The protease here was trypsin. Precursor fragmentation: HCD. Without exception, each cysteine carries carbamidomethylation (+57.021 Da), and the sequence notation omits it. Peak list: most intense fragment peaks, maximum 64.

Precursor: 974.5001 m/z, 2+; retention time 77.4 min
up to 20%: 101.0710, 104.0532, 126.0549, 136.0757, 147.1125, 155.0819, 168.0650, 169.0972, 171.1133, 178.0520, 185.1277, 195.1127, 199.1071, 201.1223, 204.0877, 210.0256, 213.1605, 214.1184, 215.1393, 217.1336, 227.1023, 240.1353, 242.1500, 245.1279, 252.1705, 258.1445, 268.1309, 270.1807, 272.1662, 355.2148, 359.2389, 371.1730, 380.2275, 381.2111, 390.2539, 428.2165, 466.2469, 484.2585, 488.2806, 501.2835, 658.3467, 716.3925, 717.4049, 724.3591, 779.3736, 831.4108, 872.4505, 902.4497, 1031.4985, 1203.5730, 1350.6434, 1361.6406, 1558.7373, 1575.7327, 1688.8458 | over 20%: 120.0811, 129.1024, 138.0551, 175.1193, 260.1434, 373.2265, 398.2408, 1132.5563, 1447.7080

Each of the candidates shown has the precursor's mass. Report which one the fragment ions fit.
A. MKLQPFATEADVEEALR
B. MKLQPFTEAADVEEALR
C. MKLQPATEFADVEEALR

A, i.e. MKLQPFATEADVEEALR.

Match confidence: 99%
Assignments: immonium Q (101.0710); immonium M (104.0532); immonium F (120.0811); y1+ (175.1193); AL internal (185.1277); PF-CO internal (217.1336); LQ internal (242.1500); PF internal (245.1279); b2+ (260.1434); b3-H2O+ (355.2148); y3+ (359.2389); b3+ (373.2265); b4-NH3+ (484.2585); y4+ (488.2806); b4+ (501.2835); y6+ (716.3925); y13++ (724.3591); y14-H2O++ (779.3736); y7+ (831.4108); y8+ (902.4497); y9+ (1031.4985); y10+ (1132.5563); y11+ (1203.5730); y12+ (1350.6434); y13+ (1447.7080); y14-NH3+ (1558.7373); y15+ (1688.8458)